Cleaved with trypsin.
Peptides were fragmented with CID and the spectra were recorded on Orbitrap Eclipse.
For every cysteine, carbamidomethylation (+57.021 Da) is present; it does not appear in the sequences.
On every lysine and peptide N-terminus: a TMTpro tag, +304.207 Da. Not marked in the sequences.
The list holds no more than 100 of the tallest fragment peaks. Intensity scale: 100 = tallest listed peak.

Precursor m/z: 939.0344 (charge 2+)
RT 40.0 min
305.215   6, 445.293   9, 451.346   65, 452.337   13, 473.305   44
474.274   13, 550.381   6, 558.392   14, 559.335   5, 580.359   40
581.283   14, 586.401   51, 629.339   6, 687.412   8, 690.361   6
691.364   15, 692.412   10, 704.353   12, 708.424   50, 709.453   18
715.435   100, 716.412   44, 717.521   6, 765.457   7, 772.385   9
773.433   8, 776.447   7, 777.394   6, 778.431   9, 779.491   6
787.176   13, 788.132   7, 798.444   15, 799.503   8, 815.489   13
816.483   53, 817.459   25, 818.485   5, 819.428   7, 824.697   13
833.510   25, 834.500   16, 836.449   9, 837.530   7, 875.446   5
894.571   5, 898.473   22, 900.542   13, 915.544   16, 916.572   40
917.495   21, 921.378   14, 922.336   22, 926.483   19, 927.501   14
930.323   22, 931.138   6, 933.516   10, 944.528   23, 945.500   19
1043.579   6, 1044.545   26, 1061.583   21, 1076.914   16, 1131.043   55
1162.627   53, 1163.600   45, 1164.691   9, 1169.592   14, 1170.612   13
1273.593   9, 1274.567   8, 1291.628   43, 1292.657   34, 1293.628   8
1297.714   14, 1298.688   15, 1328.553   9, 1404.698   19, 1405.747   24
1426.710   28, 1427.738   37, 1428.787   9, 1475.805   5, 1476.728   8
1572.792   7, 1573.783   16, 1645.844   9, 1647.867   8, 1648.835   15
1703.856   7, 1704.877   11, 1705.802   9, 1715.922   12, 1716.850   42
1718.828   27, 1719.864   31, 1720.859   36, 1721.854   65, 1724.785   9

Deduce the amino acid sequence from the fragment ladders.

Converting the precursor at m/z 939.0344 (2+) to neutral mass gives 1876.054 Da.

y ladder as read from the C-terminus, with water plus a proton (19.018) as the base:
y2 580.359: +561.341 = a mass that would fit E + K(+304.21)
y3 708.424: +128.065 = Q
y5 933.516: +225.092 = a mass that would fit P + Q
y6 1061.583: +128.067 = Q
y7 1162.627: +101.044 = T
y? 1475.805: +313.178 = a stretch of undetermined residues
The last y ion falls 401.26 short of MH+, which corresponds to P with the terminal +304.21

b series, read from the N-terminus, beginning at a proton (1.007):
b2 473.305: +472.298 = a mass that would fit A + P, after taking off the terminal +304.21
b3 586.401: +113.096 = L/I
b4 715.435: +129.034 = E
b5 816.483: +101.048 = T
b6 944.528: +128.045 = Q
b? 1297.714: +353.186 = a stretch of undetermined residues
End of the b ladder to MH+ - H2O: 561.34 = a mass that would fit E + K(+304.21)

Across the two ladders, b 473.305 to the complement of y 1475.805: 71.04 = A

Partial sequence: PALETQ(225.092 Da)Q(561.341 Da). L stands for leucine or isoleucine, which have the same mass.

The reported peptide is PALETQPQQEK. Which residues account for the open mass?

The gap of 225.092 is PQ, calculated 225.111.
The gap of 561.341 is EK(tmtpro), calculated 561.345.
The whole peptide comes to 1876.055 Da, against 1876.054 measured.

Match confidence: very strong, 99%
Ions assigned:
305.215,tag ion
445.293,a2
473.305,b2
558.392,a3
580.359,y2
586.401,b3
708.424,y3
715.435,b4
798.444,b5-H2O
816.483,b5
818.485,y4-H2O
819.428,y4-NH3
836.449,y4
915.544,y5-H2O
927.501,b6-NH3
933.516,y5
944.528,b6
1043.579,y6-H2O
1044.545,y6-NH3
1061.583,y6
1162.627,y7
1297.714,b9
1426.710,b10
1475.805,y10